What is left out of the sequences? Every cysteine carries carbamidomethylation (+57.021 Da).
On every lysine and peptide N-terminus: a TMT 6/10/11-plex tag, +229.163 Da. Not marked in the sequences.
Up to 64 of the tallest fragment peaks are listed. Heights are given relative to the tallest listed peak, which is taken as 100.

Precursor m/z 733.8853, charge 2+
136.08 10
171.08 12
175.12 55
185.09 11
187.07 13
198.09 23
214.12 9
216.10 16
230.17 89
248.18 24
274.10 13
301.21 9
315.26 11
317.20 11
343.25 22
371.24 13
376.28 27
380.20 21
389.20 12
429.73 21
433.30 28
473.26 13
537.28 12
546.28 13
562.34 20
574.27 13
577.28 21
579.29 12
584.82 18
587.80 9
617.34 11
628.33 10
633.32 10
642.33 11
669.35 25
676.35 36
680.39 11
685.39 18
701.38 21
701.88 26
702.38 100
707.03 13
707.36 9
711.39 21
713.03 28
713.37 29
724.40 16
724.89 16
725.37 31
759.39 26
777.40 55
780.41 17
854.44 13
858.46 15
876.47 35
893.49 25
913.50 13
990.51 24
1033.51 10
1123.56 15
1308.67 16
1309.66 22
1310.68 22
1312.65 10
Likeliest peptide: SATQYLPNMGR [99%]
Modified residues: only the fixed ones | Monoisotopic mass: 1465.7550 Da | Share of listed intensity explained: 22% | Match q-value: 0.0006 | Neutral mass: 1465.756 Da | Order taken from the database: A2-Q4, P7-G10
Peak assignments:
mz,ion
230.17,intact tag
175.12,y1
876.47,b6-NH3
725.37,precursor-NH3²⁺
893.49,b6
780.41,b5
574.27,y5
317.20,b1
617.34,b4
136.08,Y immonium

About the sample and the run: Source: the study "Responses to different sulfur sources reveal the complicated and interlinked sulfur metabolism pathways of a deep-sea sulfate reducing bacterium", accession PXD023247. The biological source of the sample is Oceanidesulfovibrio marinus. Enzymatic digestion was performed using trypsin. Which instrument and fragmentation? Q Exactive Plus and HCD.